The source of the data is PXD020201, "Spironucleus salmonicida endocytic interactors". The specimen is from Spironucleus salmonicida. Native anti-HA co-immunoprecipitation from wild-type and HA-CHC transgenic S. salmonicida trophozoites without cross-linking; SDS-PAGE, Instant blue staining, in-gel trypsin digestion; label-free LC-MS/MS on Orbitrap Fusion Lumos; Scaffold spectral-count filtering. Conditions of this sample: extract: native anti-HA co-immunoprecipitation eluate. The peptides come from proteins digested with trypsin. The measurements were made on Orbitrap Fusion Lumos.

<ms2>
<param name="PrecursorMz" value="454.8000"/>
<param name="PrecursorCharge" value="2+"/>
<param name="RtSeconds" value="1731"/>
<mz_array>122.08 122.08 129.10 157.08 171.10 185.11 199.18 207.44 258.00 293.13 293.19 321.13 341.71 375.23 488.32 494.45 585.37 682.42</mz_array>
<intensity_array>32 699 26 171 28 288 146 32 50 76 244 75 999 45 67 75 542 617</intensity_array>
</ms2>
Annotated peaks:
199.18  a2
293.19  y5++
341.71  y6++
375.23  y3
488.32  y4
585.37  y5
682.42  y6
Assignment: LIPPLLSR
Reliability: 0.60
Alternatives: LIPPIISR (prob. 0.35)
Precursor neutral mass: 907.585 Da